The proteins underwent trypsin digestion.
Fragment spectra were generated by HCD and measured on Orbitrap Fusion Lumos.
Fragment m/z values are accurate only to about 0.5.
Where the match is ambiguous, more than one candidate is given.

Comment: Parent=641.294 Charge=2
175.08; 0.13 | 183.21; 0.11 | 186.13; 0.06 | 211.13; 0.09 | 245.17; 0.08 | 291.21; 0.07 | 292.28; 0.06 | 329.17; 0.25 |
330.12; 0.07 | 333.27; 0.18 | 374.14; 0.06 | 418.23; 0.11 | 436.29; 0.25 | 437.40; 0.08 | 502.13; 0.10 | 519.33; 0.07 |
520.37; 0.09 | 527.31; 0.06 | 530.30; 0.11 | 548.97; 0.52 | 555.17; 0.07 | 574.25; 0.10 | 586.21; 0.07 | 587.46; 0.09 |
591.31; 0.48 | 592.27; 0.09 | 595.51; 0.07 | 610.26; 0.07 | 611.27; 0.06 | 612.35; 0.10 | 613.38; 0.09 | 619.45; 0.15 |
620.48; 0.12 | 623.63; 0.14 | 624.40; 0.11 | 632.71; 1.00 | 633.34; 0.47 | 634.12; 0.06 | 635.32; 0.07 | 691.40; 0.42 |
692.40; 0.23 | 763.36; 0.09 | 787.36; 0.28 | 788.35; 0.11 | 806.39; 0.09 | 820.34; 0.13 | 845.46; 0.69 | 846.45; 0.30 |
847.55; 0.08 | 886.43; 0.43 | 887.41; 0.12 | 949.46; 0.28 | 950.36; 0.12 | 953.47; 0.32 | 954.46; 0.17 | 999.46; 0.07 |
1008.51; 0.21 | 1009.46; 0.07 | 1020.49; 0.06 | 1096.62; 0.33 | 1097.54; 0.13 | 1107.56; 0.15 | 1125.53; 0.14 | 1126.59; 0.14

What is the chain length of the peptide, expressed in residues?
The peptide is 12 residues long.

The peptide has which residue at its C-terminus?
R (arginine).

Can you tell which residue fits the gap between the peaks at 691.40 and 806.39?
The peaks are 114.99 apart, matching aspartate (D) with residue mass 115.03.

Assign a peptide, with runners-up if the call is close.
* RGDFDTAGEASR, probability 99%

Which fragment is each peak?
632.71 → precursor-H2O 2+
591.31 → b5
691.40 → y7
953.47 → y9
949.46 → b9
329.17 → b3
692.40 → b6
333.27 → y3
954.46 → y9 iso1
1107.56 → b11
1125.53 → y11
175.08 → y1
820.34 → b8
950.36 → b9 iso1
574.25 → b5-NH3
592.27 → b5 iso1
806.39 → y8
763.36 → b7
245.17 → y2-NH3
519.33 → y5
1020.49 → b10
186.13 → a2

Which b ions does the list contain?
b3, b5, b6, b7, b8, b9, b10 and b11.

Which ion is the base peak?
m/z 632.71 is identified as precursor-H2O 2+, representing the whole peptide after loss of water.

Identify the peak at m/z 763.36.
The signal at m/z 763.36 corresponds to b7, namely the first 7 residues (RGDFDTA), charge 1+.